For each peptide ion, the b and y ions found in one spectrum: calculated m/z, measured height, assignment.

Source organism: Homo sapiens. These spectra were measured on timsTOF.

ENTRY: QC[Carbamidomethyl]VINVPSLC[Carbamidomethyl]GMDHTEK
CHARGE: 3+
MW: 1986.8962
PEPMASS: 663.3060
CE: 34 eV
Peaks
276.16|14 y(2)
289.10|31 b(2)
377.20|12 y(3)
388.16|31 b(3)
409.18|30 y(7)++
501.25|32 b(4)
514.26|17 y(4)
545.74|36 y(9)++
589.25|23 y(10)++
615.29|28 b(5)
629.29|24 y(5)
637.78|100 y(11)++
687.31|26 y(12)++
714.36|53 b(6)
744.33|27 y(13)++
760.33|21 y(6)
800.88|8 y(14)++
806.36|16 b(14)++
817.35|14 y(7)
898.45|28 b(8)
977.38|28 y(8)
1011.53|14 b(9)
1090.47|21 y(9)
1177.50|7 y(10)
1274.55|44 y(11)
1474.65|10 b(13)

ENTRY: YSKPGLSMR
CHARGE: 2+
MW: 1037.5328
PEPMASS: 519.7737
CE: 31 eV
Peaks
379.20|28 b(3)
393.19|7 y(3)
476.25|11 b(4)
506.28|9 y(4)
563.30|15 y(5)
646.36|29 b(6)
660.35|100 y(6)
788.44|30 y(7)
875.48|17 y(8)

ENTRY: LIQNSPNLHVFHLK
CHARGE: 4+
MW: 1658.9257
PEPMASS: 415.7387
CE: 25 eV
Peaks
227.18|68 b(2)
260.20|71 y(2)
355.23|69 b(3)
447.27|76 y(7)++
509.28|60 b(9)++
552.82|59 y(9)++
556.31|36 b(5)
596.34|37 y(10)++
643.39|100 y(5)
717.39|49 y(12)++
757.42|27 b(13)++
780.45|34 y(6)
1104.63|69 y(9)

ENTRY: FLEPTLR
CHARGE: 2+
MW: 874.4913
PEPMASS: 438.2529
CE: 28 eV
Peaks
261.16|7 b(2)
288.20|16 y(2)
389.25|22 y(3)
390.20|7 b(3)
486.30|100 y(4)
487.26|3 b(4)
615.35|79 y(5)
728.43|30 y(6)

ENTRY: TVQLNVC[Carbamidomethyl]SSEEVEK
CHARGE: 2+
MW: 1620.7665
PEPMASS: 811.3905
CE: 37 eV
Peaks
276.16|81 y(2)
329.18|55 b(3)
375.22|77 y(3)
442.27|41 b(4)
504.27|37 y(4)
556.31|78 b(5)
655.38|55 b(6)
720.34|82 y(6)
807.37|26 y(7)
902.44|39 b(8)
967.40|79 y(8)
1066.47|68 y(9)
1180.52|100 y(10)
1293.60|51 y(11)
1421.66|27 y(12)

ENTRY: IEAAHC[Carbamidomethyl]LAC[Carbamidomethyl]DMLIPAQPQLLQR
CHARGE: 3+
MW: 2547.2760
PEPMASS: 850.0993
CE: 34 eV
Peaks
243.13|17 b(2)
303.18|39 y(2)
377.73|15 y(6)++
416.26|23 y(3)
433.71|56 b(8)++
525.81|60 y(9)++
571.24|56 b(10)++
582.35|37 y(10)++
636.76|43 b(11)++
693.30|45 b(12)++
749.85|100 b(13)++
754.46|49 y(6)
795.38|43 b(7)
798.37|21 b(14)++
866.42|38 b(8)
882.52|26 y(7)
897.92|40 b(16)++
953.55|24 y(8)
1050.61|64 y(9)
1067.02|24 b(19)++
1141.48|50 b(10)
1163.69|25 y(10)
1272.52|26 b(11)
1276.77|35 y(11)
1385.60|17 b(12)
1498.69|37 b(13)

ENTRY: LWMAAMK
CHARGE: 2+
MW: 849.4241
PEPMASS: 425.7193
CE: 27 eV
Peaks
278.15|8 y(2)
300.17|14 b(2)
349.19|8 y(3)
420.23|15 y(4)
431.21|4 b(3)
502.25|3 b(4)
551.27|100 y(5)
573.29|4 b(5)
737.35|55 y(6)

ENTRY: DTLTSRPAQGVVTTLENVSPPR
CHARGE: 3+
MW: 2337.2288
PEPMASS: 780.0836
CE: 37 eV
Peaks
217.08|13 b(2)
272.17|15 y(2)
330.17|11 b(3)
369.22|100 y(3)
386.20|16 b(7)++
431.21|20 b(4)
456.25|36 y(8)++
456.26|79 y(4)
506.77|25 y(9)++
514.26|27 b(10)++
555.32|41 y(5)
557.30|30 y(10)++
563.80|51 b(11)++
613.33|35 b(12)++
663.85|22 b(13)++
669.37|20 y(6)
674.35|14 b(6)
714.38|7 b(14)++
748.91|14 y(14)++
771.40|18 b(7)
784.43|14 y(15)++
798.41|39 y(7)
832.95|15 y(16)++
835.44|16 b(16)++
842.44|6 b(8)
892.46|17 b(17)++
911.49|27 y(8)
942.00|9 b(18)++
954.52|17 y(18)++
970.50|10 b(9)
985.51|16 b(19)++
1005.04|17 y(19)++
1012.54|9 y(9)
1027.52|33 b(10)
1061.58|21 y(20)++
1082.57|10 b(21)++
1113.59|20 y(10)
1126.59|22 b(11)
1212.66|9 y(11)
1225.65|13 b(12)
1326.70|14 b(13)
1368.75|4 y(13)
1427.75|7 b(14)